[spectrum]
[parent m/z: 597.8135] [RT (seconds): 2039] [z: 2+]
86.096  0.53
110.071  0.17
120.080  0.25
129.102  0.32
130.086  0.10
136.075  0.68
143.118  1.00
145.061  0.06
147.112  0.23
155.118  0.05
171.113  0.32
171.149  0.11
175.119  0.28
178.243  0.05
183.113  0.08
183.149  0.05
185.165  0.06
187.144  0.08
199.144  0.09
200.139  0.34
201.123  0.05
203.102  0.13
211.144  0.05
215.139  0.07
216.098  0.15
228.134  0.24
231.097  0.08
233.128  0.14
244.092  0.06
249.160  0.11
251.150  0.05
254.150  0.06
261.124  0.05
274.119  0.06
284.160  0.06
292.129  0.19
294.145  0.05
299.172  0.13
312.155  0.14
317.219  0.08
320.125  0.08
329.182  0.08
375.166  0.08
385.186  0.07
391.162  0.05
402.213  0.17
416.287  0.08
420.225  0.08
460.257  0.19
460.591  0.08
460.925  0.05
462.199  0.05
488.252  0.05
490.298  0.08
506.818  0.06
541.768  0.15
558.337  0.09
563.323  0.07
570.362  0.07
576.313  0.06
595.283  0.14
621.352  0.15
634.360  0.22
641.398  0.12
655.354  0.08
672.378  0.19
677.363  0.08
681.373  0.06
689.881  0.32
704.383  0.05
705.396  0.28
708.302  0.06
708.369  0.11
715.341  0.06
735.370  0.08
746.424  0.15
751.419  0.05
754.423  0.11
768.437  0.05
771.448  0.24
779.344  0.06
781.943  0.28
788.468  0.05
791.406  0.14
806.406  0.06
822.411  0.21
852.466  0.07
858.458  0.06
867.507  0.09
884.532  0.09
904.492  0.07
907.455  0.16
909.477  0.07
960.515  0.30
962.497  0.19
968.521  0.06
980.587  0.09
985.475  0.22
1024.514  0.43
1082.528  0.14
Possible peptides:
#1 AVDGFAAM(+15.99)VAVK [high, 99%]
Mods: oxidation on M8; Theoretical neutral mass: 1193.6114 Da; Precursor mass error: +0.8 ppm; Bond coverage: 8 of 11; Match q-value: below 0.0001; From protein: Elongation factor Ts (tsf, A0AAD1BI84); Location: 71-82; Measured neutral mass: 1193.612 Da; Order taken from the database: A1-V2, D3-G4, A10-V11
Assigned peaks: {"Imm-F": 120.080, "y(1)-H2O": 129.102, "y(1)-NH3": 130.086, "a(2)": 143.118, "y(1)": 147.112, "b(2)": 171.113, "y(3)": 317.219, "int. DGF": 320.125, "int. DGFA": 391.162, "y(4)": 416.287, "y(5)": 563.323, "y(6)-CH4SO": 570.362, "y(6)": 634.360, "y(7)-CH4SO": 641.398, "y(7)": 705.396, "b(8)-CH4SO": 715.341, "b(8)": 779.344, "y(8)-CH4SO": 788.468, "y(8)": 852.466, "y(10)-CH4SO": 960.515, "y(10)": 1024.514}

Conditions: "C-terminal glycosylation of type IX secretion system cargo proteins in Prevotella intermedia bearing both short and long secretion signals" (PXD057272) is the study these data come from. The sample originates from Prevotella intermedia ATCC 25611 = DSM 20706. Sample conditions: strain: ATCC 25611; medium: brain-heart infusion and tryptic soy broth with hemin, vitamin K and cysteine; time: 24 h growth. enzyme=trypsin. Instrument for these spectra: Orbitrap Fusion Lumos.